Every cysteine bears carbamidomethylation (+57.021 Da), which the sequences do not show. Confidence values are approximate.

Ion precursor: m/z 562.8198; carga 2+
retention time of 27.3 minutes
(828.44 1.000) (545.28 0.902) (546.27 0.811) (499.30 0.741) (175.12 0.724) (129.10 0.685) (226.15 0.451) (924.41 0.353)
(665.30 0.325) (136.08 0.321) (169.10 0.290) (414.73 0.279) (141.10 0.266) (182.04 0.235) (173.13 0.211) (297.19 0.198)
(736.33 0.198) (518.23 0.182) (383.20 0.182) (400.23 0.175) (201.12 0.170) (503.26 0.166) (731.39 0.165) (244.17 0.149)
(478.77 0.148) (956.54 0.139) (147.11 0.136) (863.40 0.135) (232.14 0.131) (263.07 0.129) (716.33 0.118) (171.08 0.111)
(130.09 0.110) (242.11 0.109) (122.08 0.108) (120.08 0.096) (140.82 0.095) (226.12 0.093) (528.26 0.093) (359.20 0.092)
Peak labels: 147.11 [y1 +K] | 731.39 [y7] | 828.44 [y8 +P] | 414.73 [y8^2+] | 956.54 [y9 +K] | 478.77 [y9^2+] | 169.10 [b2 +AP] | 297.19 [b3 +K] | 129.10 [y1-H2O] | 130.09 [y1-NH3] | 141.10 [a2]
Best hit: APKPPSEITGK [90%]
Calculated monoisotopic mass: 1123.6237 Da | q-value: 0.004 | Protein: Nucleoporin NSP1-like C-terminal domain-containing protein (AXG93_1052s1190, A0A176VWN8) | Location: 549-559 | Residues the ladder does not order: A1-P2, P5-G10
Probable co-eluting peptide: VTSTAFGNDGR, charge 2, m/z 562.77; its peaks: 175.12 [y1] | 201.12 [b2] | 232.14 [y2] | 518.23 [y5] | 665.30 [y6] | 736.33 [y7] | 924.41 [y9]

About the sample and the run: The sample material stems from Marchantia polymorpha. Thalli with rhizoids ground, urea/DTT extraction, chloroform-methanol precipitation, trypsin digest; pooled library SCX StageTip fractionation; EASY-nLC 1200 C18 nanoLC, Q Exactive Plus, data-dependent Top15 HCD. Sample details: run type: fraction series; material: thallus with rhizoids; pooled conditions: Tak-1, Tak-2, Mpfer-1, Mpmri-1; extract: strong cation exchange fractionation; fraction: SCX fraction 6. Protease used: trypsin. Mass spectrometer Q Exactive Plus, fragmentation HCD.